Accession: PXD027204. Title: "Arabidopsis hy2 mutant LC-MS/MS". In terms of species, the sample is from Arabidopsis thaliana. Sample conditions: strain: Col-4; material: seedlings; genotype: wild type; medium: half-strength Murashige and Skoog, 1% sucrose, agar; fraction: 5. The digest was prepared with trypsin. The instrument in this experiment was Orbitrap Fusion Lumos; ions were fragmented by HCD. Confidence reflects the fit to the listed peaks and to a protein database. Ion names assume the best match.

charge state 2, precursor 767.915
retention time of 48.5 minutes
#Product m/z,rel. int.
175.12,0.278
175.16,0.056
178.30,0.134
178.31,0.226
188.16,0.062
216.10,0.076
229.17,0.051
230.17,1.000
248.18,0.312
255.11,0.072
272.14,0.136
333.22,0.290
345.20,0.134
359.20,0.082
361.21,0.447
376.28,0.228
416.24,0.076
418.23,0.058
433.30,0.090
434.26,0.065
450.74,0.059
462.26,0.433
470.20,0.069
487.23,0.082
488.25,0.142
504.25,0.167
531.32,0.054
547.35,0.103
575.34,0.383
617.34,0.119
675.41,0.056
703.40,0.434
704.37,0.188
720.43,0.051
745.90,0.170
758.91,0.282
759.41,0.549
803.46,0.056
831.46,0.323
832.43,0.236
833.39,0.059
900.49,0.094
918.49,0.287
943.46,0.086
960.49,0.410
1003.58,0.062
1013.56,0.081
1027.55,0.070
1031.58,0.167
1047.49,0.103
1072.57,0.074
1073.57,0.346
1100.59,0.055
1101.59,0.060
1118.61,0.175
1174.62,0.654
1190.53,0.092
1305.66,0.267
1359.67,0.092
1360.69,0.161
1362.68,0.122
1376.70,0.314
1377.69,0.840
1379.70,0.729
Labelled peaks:
175.12 y(1)+ +R
504.25 y(4)+ +SQN
617.34 y(5)+ +L
704.37 y(6)+ +S
832.43 y(7)+ +Q
960.49 y(8)+ +Q
1073.57 y(9)+ +L
1174.62 y(10)+ +T
361.21 b(1)+ +[+229.1629]-M
462.26 b(2)+ +T
575.34 b(3)+ +L
703.40 b(4)+ +Q
831.46 b(5)+ +Q
918.49 b(6)+ +S
1031.58 b(7)+ +L
1118.61 b(8)+ +S
272.14 y(2)-NH3+
487.23 y(4)-NH3+
943.46 y(8)-NH3+
900.49 b(6)-H2O+
1013.56 b(7)-H2O+
1100.59 b(8)-H2O+
1101.59 b(8)-NH3+
333.22 a(1)+
434.26 a(2)+
547.35 a(3)+
675.41 a(4)+
803.46 a(5)+
1003.58 a(7)+
758.91 prec-H2O++
759.41 prec-NH3++
216.10 int(QS)
230.17 tag ion
Proposed sequence: [+229.1629]-MTLQQSLSQNR - 0.99
Bonds covered: 9 of 10; Measured neutral mass: 1533.815 Da; Specificity: one end was not made by the enzyme